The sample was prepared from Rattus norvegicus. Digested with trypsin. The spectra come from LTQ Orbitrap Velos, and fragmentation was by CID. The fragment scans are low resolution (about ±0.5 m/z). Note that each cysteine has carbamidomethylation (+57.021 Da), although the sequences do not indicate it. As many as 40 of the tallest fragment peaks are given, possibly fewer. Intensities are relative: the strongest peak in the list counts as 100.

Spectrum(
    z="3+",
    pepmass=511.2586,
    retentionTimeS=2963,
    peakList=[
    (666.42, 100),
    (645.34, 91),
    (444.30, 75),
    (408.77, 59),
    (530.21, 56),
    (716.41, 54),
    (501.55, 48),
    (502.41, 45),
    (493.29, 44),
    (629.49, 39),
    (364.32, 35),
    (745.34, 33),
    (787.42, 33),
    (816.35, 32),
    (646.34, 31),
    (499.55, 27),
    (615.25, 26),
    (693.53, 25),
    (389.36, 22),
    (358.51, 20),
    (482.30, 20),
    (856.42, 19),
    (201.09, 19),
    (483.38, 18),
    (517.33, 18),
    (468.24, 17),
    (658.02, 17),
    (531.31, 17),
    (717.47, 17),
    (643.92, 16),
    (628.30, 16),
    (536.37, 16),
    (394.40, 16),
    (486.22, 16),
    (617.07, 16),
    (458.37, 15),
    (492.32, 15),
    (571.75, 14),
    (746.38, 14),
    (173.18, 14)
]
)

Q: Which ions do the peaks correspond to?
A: 517.33 -> y4 | 645.34 -> y5 | 716.41 -> y6 | 787.42 -> y7 | 394.40 -> y7²⁺ | 458.37 -> y8²⁺ | 501.55 -> y9²⁺ | 666.42 -> y12²⁺ | 201.09 -> b2 | 530.21 -> b5 | 745.34 -> b7 | 816.35 -> b8 | 408.77 -> b8²⁺ | 444.30 -> b9²⁺ | 629.49 -> b12²⁺ | 693.53 -> b13²⁺ | 628.30 -> y5-NH3 | 364.32 -> b7-H2O²⁺ | 173.18 -> a2 | 531.31 -> b5 13C | 646.34 -> y5 13C | 717.47 -> y6 13C | 746.38 -> b7 13C

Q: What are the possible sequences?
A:
* SLDDVSQAAQELQK, 0.99

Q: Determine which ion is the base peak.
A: The peak at m/z 666.42 comes from y12²⁺, that is, the last 12 residues (DDVSQAAQELQK), charge 2+.